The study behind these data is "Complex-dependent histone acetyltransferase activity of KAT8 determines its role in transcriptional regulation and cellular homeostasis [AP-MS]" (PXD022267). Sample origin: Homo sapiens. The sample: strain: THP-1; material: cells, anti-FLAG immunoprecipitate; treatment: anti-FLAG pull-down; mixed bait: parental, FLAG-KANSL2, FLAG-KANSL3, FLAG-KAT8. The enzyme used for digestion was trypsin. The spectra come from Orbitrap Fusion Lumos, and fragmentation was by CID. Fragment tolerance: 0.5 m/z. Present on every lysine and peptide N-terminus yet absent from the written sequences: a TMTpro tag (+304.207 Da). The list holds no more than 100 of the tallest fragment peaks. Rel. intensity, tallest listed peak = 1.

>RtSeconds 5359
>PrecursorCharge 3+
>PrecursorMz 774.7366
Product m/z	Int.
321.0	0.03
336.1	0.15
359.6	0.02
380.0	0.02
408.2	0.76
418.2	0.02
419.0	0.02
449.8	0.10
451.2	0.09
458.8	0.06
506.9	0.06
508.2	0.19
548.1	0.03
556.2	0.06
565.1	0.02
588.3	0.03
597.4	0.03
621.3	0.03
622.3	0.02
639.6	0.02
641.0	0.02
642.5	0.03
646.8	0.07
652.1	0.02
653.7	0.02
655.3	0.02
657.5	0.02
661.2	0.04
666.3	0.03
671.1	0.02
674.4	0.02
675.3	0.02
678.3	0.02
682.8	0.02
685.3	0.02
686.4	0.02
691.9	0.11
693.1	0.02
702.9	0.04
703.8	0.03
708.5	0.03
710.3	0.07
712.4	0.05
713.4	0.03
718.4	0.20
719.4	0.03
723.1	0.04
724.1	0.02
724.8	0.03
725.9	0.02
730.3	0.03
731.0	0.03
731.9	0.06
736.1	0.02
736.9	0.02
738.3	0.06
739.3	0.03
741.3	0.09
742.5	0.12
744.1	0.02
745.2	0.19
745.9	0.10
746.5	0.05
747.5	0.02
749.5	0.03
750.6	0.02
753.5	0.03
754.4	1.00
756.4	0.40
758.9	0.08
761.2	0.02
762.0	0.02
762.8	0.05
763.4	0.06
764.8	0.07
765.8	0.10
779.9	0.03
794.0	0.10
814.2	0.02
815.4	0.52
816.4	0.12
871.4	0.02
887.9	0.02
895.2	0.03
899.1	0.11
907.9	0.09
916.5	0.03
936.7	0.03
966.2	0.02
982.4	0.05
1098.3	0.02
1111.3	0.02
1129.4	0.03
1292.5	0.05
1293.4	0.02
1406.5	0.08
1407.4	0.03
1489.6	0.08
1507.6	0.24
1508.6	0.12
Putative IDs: {"QDDMTSFYNTPPLGK": 0.99}
Chemical formula: C91[13C]14H162N20[15N]4O32S | Calculated mass: 2321.1859 Da | From protein: Phosphorylase b kinase regulatory subunit beta (PHKB, Q93100) | Location: 1048-1062 | Measured neutral mass: 2321.188 Da
Peak identities:
- 754.4: b10++
- 408.2: y5++
- 815.4: y5
- 756.4: y11-NH3++ or y11-H2O++
- 1507.6: b10
- 718.4: y4
- 508.2: y2
- 745.2: b10-H2O++
- 816.4: y5 iso1
- 1508.6: b10 iso1
- 794.0: b11-H2O++
- 451.2: y1
- 907.9: b13++
- 1406.5: b9
- 1489.6: b10-H2O
- 646.8: b8++
- 764.8: y11++
- 1292.5: b8
- 982.4: b6
- 719.4: y4 iso1
- 621.3: y3
- 1129.4: b7
- 916.5: y6
- 597.4: y8++
- 548.1: b2
- 1407.4: b9 iso1
- 895.2: b5
- 1293.4: b8 iso1
- 565.1: b7++